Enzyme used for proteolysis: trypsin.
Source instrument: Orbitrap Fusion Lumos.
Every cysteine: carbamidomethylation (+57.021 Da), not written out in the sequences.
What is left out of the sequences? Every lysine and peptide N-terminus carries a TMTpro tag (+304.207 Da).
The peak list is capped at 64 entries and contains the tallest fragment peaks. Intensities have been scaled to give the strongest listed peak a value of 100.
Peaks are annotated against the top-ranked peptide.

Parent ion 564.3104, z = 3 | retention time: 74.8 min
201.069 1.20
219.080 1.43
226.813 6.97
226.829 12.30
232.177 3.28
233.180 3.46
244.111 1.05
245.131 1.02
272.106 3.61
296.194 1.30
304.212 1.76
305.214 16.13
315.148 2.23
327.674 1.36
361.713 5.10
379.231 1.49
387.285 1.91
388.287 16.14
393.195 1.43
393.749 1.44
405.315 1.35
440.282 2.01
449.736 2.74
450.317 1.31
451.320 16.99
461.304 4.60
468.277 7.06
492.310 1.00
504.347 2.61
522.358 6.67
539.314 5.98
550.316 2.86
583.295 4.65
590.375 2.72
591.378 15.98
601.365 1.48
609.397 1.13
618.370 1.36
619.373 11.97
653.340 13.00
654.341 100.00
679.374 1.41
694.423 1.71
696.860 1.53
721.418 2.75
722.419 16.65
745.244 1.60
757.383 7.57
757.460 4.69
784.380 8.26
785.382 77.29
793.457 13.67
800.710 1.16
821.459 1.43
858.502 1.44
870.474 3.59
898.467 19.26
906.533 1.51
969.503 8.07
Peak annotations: 201.069 (internal-MS[Dehydrated]), 245.131 (internal-ML), 272.106 (internal-AMS[Dehydrated]), 296.194 (y3++), 305.214 (cleaved tag), 361.713 (y4++), 440.282 (a1+), 451.320 (y1+), 468.277 (b1+), 504.347 (y2-H2O+), 522.358 (y2+), 539.314 (b2+), 591.378 (y3+), 654.341 (b3+), 722.419 (y4+), 757.383 (a4+), 785.382 (b4+), 793.457 (y5+), 870.474 (a5+), 898.467 (b5+), 906.533 (y6+), 969.503 (b6+)
Best match: YADMLAMS[Dehydrated]AK [good]
Mods: dehydration on S8
Chemical formula: C63[13C]14H125N13[15N]4O20S2
Mass error: +0.9 ppm
Explained intensity: 72%
Order not fixed by the main ion series: none